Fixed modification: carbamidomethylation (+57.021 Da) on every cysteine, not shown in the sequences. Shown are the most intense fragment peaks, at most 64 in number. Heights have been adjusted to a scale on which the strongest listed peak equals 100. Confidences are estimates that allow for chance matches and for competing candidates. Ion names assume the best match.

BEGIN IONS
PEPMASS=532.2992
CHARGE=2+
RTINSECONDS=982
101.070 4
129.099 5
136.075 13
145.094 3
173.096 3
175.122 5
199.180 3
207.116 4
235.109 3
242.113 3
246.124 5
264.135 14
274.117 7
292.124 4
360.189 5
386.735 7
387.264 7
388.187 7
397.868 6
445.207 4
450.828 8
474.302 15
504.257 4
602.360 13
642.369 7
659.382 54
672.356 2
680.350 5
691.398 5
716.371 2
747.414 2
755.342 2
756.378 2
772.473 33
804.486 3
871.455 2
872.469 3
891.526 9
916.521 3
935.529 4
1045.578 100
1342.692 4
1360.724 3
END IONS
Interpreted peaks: 175.12 is y1 +R, 387.26 is y3 +LV, 474.30 is y4 +S, 602.36 is y5 +Q, 659.38 is y6 +G, 772.47 is y7 +I, 386.74 is y7^2, 935.53 is y8 +Y, 292.12 is b2 +QY, 274.12 is b2-18, 388.19 is b3-17, 445.21 is b4-17, 871.46 is b8-18, 101.07 is a1, 264.14 is a2, 136.08 is Imm-Y
ID: QYIGQSLVR
Confidence: secure, 99%
Modifications: none; Molecular formula: C47H78N14O14; Monoisotopic mass: 1062.5822 Da; Intensity explained: 49%; Neutral mass: 1062.584 Da; Stretches of unproven order: L7-V8

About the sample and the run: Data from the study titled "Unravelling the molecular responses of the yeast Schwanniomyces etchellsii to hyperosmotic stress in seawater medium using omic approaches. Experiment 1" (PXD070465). The sample: organism: Schwanniomyces etchellsii; strain: CECT 11406; material: yeast cells. The protease used was trypsin. MS/MS acquired on TripleTOF 6600+.